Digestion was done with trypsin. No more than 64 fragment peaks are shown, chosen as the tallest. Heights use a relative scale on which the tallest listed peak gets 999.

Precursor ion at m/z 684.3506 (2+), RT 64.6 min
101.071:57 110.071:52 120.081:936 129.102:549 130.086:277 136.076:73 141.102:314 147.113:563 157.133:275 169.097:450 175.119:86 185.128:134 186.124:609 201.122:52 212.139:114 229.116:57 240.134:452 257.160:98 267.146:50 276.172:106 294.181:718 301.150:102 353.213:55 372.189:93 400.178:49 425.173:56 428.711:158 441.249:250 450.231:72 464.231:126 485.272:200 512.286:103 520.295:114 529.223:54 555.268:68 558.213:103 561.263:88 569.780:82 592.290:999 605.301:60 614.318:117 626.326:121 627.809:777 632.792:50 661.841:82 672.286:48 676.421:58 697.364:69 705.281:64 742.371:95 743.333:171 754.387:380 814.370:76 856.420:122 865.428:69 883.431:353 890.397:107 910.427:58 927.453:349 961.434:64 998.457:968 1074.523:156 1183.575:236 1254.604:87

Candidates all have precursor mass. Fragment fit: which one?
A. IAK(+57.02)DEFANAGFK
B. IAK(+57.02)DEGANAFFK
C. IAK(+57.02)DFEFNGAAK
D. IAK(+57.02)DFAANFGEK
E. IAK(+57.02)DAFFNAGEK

B: IAK(+57.02)DEGANAFFK. Count the b and y ions that match: 13 for A, 22 for B, 9 for C, 9 for D and 9 for E.

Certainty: 90%
Peak annotations: 120.08: imm(F); 129.10: y_1-H2O; 130.09: y_1-NH3; 147.11: y_1; 157.13: a_2; 185.13: b_2; 257.16: AK(+57.02) internal; 276.17: y_2-H2O; 294.18: y_2; 301.15: K(+57.02)D internal; 372.19: AK(+57.02)D internal; 428.71: b_8^2+; 441.25: y_3; 464.23: b_9^2+; 485.27: b_4; 512.29: y_4; 592.29: y_10^2+; 614.32: b_5; 626.33: y_5; 627.81: y_11^2+; 697.36: y_6; 742.37: b_7; 754.39: y_7; 856.42: b_8; 883.43: y_8; 910.43: b_9-NH3; 927.45: b_9; 998.46: y_9; 1074.52: b_10; 1183.58: y_10; 1254.60: y_11